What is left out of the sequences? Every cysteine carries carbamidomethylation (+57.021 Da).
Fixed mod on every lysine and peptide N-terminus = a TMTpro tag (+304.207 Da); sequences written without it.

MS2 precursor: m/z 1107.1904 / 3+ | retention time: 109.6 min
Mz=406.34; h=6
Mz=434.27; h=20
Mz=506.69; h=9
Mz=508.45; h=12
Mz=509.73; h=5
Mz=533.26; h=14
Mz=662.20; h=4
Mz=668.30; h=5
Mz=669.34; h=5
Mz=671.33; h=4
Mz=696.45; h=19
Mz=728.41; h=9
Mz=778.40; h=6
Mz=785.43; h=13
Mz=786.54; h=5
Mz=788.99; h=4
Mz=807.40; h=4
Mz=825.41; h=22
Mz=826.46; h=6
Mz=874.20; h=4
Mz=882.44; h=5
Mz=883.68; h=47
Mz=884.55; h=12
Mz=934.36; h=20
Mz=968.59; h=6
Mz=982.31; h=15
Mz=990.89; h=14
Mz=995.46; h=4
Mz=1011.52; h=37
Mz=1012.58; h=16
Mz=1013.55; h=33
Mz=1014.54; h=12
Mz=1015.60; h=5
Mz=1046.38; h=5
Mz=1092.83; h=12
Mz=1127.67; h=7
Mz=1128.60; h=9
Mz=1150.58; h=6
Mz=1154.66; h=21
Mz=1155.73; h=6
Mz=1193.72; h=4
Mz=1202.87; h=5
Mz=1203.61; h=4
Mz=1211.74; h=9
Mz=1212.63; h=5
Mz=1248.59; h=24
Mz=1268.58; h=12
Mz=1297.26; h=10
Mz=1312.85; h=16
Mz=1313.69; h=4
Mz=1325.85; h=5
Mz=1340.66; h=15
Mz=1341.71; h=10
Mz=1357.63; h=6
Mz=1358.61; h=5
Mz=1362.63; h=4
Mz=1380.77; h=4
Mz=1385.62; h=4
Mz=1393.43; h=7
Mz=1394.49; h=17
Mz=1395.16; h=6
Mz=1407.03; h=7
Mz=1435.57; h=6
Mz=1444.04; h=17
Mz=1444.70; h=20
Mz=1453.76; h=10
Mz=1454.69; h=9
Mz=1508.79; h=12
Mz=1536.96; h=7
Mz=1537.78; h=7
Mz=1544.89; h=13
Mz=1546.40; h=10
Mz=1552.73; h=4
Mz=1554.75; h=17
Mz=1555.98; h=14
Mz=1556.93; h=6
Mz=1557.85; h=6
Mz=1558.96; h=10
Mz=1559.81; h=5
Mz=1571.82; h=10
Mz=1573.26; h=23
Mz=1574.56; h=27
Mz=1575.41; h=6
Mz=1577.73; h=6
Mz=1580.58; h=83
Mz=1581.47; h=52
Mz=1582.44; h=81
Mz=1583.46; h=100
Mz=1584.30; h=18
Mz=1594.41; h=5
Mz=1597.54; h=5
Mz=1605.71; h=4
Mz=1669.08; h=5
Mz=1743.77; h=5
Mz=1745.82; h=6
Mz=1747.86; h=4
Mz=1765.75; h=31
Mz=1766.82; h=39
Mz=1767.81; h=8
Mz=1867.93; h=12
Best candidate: EVYEGEVTELTPCETENPMGGYGK plus a sodium ion in place of a proton (+21.982 Da), site not determined, 90%
From protein: RuvB-like 1 (RUVBL1, Q9Y265); Location: 129-152; Measured neutral mass: 3318.549 Da
What each peak is: {"a1": 406.34, "b1": 434.27, "y2": 508.45, "b2": 533.26, "y3": 671.33, "b3": 696.45, "y4": 728.41, "y5": 785.43, "y5 iso1": 786.54, "b4-H2O": 807.40, "b4": 825.41, "b5": 882.44, "y13²⁺": 883.68, "y14²⁺": 934.36, "b14²⁺": 982.31, "y15²⁺": 990.89, "y7-H2O": 995.46, "b6": 1011.52, "b6 iso1": 1012.58, "y7": 1013.55, "y7 iso1": 1014.54, "y8": 1127.67, "b8": 1211.74, "b8 iso1": 1212.63, "y21²⁺": 1312.85, "b9": 1340.66, "b9 iso1": 1341.71, "y10": 1357.63, "y10 iso1": 1358.61, "y22²⁺": 1394.49, "y23²⁺": 1444.04, "b10": 1453.76, "b10 iso1": 1454.69, "y11": 1508.79, "b11": 1554.75, "y13": 1765.75, "y13 iso1": 1766.82}

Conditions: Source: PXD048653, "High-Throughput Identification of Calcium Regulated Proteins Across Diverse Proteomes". The material is from Homo sapiens. Sample details: strain: HEK293T; material: cell lysate, soluble fraction after heating; treatment: thermal gradient 42-62 °C (PISA); fraction: 3. Digestion protease: trypsin. The measurements used Orbitrap Eclipse as the mass spectrometer and CID for fragmentation. Fragments were measured at unit resolution, so match them within 0.5 m/z.